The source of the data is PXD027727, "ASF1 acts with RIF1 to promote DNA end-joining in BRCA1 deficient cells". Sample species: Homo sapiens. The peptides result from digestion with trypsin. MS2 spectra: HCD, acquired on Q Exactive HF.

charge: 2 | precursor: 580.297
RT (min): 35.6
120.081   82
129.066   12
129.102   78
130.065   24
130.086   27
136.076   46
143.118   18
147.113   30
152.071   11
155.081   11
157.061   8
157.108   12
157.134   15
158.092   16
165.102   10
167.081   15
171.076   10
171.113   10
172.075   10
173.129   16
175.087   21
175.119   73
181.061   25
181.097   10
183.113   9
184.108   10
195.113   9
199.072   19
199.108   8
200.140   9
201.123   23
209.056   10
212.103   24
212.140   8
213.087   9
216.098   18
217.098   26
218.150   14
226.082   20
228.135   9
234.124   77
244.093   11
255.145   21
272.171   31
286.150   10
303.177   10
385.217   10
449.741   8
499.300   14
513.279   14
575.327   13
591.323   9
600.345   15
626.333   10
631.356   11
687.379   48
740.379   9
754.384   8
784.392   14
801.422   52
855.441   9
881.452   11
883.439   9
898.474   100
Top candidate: NFPNSTNLPR
Estimated probability: 99%
Other contenders: -
Matched intensity: 48%; Bond coverage: 7 of 9; Protein: E3 ubiquitin-protein ligase XIAP (XIAP, P98170); Location: 249-258; Species: Homo sapiens
Labelled peaks: y1+ = 175.12 | y2+ = 272.17 | y4+ = 499.30 | y5+ = 600.35 | y6+ = 687.38 | y7+ = 801.42 | y8+ = 898.47 | y8++ = 449.74 | y1-H2O+ = 157.11 | y1-NH3+ = 158.09 | y2-NH3+ = 255.15 | y7-NH3+ = 784.39 | y8-NH3+ = 881.45 | a2+ = 234.12 | internal-PN-CO = 184.11 | internal-NL-CO = 200.14 | internal-PN = 212.10 | internal-TN = 216.10 | internal-NL = 228.14 | immonium F = 120.08